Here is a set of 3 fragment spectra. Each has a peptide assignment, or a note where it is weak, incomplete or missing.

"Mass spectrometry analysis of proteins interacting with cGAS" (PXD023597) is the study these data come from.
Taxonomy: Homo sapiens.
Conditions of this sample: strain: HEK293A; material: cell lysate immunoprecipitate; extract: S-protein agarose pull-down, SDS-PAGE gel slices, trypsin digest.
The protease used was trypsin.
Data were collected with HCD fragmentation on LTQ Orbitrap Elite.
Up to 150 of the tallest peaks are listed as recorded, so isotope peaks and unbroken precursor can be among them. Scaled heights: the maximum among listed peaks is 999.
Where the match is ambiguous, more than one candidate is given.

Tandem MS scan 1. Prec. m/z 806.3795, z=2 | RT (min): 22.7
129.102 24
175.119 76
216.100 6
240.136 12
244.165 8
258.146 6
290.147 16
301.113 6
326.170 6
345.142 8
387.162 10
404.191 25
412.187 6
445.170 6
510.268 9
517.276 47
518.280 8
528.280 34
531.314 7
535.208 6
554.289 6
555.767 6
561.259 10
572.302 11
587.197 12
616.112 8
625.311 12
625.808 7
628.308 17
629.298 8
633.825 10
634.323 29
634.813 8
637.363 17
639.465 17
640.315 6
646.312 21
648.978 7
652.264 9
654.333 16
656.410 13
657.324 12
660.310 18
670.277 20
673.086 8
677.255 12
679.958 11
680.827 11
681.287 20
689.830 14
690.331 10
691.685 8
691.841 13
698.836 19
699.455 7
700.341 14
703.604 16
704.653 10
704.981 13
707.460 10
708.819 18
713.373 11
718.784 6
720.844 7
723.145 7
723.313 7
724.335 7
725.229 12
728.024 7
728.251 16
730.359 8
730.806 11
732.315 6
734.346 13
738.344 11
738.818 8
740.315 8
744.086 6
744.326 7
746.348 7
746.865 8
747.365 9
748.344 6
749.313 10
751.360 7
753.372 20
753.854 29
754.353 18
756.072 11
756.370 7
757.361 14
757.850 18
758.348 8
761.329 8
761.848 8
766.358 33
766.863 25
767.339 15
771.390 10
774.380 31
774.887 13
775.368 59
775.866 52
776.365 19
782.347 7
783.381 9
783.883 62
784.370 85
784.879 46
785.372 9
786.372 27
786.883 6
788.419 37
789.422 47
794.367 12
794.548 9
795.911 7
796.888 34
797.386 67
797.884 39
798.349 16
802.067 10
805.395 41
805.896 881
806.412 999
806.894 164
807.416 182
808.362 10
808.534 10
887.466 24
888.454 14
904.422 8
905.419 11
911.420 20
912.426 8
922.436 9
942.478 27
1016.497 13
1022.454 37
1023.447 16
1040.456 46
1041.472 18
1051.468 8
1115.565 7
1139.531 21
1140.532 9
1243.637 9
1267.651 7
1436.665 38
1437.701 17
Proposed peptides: {"TNEKVELQELNDR plus an aluminium ion in place of three protons (+23.958 Da), site not determined": "90%"}
Precursor neutral mass: 1610.744 Da
Annotation: 175.119: y1; 216.100: b2; 290.147: y2; 345.142: b3; 387.162: y3-NH3; 404.191: y3; 517.276: y4; 518.280: y4 13C; 554.289: b5-H2O; 561.259: y9-H2O 2+; 572.302: b5; 625.311: y10-H2O 2+; 625.808: y10-H2O 2+ 13C; 628.308: y5-H2O; 629.298: y5-NH3; 634.323: y10 2+; 646.312: y5; 689.830: y11-H2O 2+; 690.331: y11-H2O 2+ 13C; 698.836: y11 2+; 746.865: y12-H2O 2+; 747.365: y12-H2O 2+ 13C; 756.370: y6-H2O; 757.361: y6-NH3; 774.380: y6; 797.386: parent-H2O 2+; 797.884: parent-H2O 2+ 13C; 887.466: y7; 1022.454: y8-H2O; 1040.456: y8; 1139.531: y9; 1140.532: y9 13C; 1267.651: y10

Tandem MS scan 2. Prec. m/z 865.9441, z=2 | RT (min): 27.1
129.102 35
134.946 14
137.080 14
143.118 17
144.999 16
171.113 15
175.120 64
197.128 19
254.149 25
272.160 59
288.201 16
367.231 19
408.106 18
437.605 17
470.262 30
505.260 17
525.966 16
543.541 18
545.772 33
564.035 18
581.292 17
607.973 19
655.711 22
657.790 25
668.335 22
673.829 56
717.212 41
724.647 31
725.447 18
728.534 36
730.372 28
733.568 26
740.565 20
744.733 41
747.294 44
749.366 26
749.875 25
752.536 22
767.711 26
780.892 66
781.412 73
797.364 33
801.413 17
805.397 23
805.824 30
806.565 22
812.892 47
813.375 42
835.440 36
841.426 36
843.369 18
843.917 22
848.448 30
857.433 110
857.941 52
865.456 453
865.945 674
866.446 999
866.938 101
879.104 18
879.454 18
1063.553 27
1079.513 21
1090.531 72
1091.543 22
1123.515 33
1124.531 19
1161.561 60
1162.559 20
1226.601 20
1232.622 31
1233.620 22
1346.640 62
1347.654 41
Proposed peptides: {"GITINAAH[+57.0215]VEYSTAAR": "90%"}
Chemical formula: C74H119N23O25
Bond coverage: 11 of 15
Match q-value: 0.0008
Taxon: Homo sapiens
Precursor neutral mass: 1729.874 Da
Annotation: 143.118: a2; 171.113: b2; 175.120: y1; 254.149: b3-H2O; 272.160: b3; 367.231: b4-H2O; 545.772: y9 2+; 581.292: y10 2+; 668.335: y6; 673.829: y12 2+; 730.372: y13 2+; 780.892: y14 2+; 797.364: y7; 835.440: b8; 857.433: parent-NH3 2+; 857.941: parent-NH3 2+ 13C; 865.945: parent 2+; 866.446: parent 2+ 13C; 1063.553: b10; 1090.531: y9; 1091.543: y9 13C; 1161.561: y10; 1162.559: y10 13C; 1226.601: b11; 1232.622: y11; 1233.620: y11 13C; 1346.640: y12; 1347.654: y12 13C

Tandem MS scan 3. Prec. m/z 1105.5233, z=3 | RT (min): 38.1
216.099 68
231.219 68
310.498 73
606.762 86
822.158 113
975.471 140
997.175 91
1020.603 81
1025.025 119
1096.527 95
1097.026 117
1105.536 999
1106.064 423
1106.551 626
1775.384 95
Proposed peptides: {"ISFM[+15.9949]NEMSNLAEMLGADIEKVRQGIGSDSR": "15%", "VDYN[+0.9840]ASAWLTKNM[+15.9949]DPLNDNVTSLLNASSDK picked at isotope +1": "15%", "VDYNASAWLTKNM[+15.9949]DPLNDN[+0.9840]VTSLLNASSDK picked at isotope +1": "5%", "none of these": "65%"}
Precursor neutral mass: 3313.548 Da
Annotation (best match): 1105.536: parent 3+